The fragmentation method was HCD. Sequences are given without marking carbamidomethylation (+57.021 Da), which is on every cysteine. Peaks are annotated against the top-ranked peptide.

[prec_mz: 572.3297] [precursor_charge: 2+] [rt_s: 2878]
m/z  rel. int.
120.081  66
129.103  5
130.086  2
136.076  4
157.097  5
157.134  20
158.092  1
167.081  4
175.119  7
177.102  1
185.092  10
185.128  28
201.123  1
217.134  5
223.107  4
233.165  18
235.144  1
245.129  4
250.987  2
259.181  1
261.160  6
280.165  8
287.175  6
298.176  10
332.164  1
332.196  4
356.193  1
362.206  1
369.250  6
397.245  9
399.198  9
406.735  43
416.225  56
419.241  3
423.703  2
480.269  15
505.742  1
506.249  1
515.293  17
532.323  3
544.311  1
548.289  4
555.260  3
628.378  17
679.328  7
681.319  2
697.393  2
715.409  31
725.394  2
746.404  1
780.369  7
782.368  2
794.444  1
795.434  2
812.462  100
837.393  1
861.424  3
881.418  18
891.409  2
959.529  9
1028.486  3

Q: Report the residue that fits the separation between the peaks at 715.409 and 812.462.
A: The residue matching the gap of 97.053 is proline (P), residue mass 97.053.

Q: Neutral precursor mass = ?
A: It is 1142.645 Da, since (m/z − 1.00728) × 2 gives that value.

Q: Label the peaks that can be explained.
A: {"120.081": "immonium F", "157.097": "int(PS-28)", "157.134": "a2", "158.092": "y1-17", "167.081": "int(PS-18)", "175.119": "y1", "185.092": "int(PS)", "185.128": "b2", "201.123": "int(SL)", "217.134": "int(FP-28)", "245.129": "int(FP)", "280.165": "int(PSL-18)", "298.176": "int(PSL)", "332.196": "b3", "397.245": "int(PSLV)", "399.198": "y4-17", "406.735": "y8^2+", "416.225": "y4", "480.269": "y9^2+", "515.293": "y5", "628.378": "y6", "697.393": "y7-18", "715.409": "y7", "795.434": "y8-17", "812.462": "y8", "959.529": "y9"}

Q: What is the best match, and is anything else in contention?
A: ALFPSLVPGSR
Confidence: 99%
Likely also present: LFTTMELMR, 2+, precursor 571.29. Ions: b2 261.160, b3 362.206, y3 419.241, y4 548.289, y5 679.328, y6 780.369, y7 881.418, y8 1028.486